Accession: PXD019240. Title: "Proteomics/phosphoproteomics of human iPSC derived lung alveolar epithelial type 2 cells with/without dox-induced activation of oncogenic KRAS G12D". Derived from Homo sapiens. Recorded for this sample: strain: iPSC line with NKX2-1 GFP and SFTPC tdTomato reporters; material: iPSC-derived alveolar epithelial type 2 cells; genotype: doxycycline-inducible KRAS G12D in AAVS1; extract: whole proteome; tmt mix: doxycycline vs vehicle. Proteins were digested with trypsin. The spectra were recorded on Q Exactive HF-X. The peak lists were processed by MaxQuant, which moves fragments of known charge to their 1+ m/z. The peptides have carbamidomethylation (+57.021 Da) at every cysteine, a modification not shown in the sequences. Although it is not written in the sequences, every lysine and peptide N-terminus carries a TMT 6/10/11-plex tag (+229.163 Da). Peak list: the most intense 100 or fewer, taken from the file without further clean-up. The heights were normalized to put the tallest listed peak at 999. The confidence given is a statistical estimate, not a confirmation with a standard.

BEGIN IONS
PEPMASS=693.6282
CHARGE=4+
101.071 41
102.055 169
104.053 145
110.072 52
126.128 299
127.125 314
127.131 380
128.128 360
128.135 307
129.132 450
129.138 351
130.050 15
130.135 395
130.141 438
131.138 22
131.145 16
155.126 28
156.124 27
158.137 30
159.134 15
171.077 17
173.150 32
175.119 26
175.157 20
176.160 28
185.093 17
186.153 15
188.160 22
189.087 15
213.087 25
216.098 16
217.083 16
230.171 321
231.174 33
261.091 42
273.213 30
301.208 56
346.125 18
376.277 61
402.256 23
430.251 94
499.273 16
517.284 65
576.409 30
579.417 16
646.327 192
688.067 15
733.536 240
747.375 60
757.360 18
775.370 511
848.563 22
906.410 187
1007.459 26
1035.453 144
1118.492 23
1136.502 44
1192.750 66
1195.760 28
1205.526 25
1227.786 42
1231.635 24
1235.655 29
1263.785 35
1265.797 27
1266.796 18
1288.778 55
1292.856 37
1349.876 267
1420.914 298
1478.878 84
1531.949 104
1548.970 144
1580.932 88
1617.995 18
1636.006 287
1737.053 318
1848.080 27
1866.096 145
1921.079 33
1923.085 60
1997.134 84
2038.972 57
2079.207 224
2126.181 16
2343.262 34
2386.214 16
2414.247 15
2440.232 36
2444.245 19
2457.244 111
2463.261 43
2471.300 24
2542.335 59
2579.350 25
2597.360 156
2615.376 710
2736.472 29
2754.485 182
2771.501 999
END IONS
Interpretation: AESEEMETSQAGSKDKK
ID confidence: confident
Mods: only the fixed ones | Calculated monoisotopic mass: 2770.4830 Da | Share of listed intensity explained: 77% | Backbone bonds with an ion: 15 of 16 | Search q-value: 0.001 | Protein: Heat shock 70 kDa protein 4 (HSPA4, P34932)
Ion assignments:
101.071	immonium Q
102.055	immonium E
104.053	immonium M
126.128	reporter
127.125	reporter
127.131	reporter
128.128	reporter
128.135	reporter
129.132	reporter
129.138	reporter
130.135	reporter
130.141	reporter
131.138	reporter
131.145	reporter
171.077	internal TS-H2O
189.087	internal TS
216.098	internal SQ
217.083	internal ES
230.171	cleaved tag
231.174	cleaved tag isotope
261.091	internal EM
273.213	a1
301.208	b1
346.125	internal ESE
376.277	y1
402.256	a2
430.251	b2
499.273	b3-H2O
517.284	b3
646.327	b4
733.536	y2
747.375	a5
757.360	b5-H2O
775.370	b5
848.563	y3
906.410	b6
1007.459	a7
1035.453	b7
1118.492	b8-H2O
1136.502	b8
1205.526	b9-H2O
1292.856	y5
1349.876	y6
1420.914	y7
1531.949	y8-NH3
1548.970	y8
1617.995	y9-H2O
1636.006	y9
1737.053	y10
1848.080	y11-H2O
1866.096	y11
1997.134	y12
2038.972	b15
2126.181	y13
2471.300	y16
2771.501	precursor